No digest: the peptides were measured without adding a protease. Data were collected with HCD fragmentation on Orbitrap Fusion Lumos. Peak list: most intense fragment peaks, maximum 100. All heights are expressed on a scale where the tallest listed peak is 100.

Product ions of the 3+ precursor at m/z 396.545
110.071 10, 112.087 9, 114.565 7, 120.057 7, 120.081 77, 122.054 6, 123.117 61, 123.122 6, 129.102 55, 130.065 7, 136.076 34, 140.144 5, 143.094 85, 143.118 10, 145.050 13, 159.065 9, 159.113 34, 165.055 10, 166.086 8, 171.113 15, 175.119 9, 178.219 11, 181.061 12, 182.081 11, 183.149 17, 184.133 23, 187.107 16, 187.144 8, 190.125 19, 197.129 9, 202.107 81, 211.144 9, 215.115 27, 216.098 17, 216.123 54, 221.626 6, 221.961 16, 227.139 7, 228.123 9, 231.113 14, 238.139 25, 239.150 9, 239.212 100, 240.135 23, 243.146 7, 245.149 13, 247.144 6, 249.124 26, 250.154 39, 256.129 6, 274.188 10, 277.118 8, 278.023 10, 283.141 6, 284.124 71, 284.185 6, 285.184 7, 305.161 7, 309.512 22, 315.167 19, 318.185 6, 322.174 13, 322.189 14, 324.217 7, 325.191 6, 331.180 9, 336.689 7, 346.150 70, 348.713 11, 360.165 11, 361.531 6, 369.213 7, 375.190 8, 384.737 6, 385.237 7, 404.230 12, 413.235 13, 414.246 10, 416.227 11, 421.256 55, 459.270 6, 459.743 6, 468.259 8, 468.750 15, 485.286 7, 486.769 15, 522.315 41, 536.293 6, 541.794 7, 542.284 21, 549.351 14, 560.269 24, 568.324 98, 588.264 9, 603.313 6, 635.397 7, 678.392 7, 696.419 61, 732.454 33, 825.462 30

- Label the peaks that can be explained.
  568.324 → y4
120.081 → imm F
696.419 → y5
421.256 → y3
825.462 → y6
542.284 → y8-NH3++
216.098 → b2
486.769 → y7++
322.189 → y2
413.235 → y6++
404.230 → y3-NH3
348.713 → y5++
112.087 → imm R-NH3
166.086 → y1
305.161 → y2-NH3
541.794 → y8-H2O++

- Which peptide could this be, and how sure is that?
  1. SQFEKFVRF, 0.99

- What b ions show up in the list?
  b2.

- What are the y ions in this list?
  y1, y2, y3, y4, y5, y6 and y7.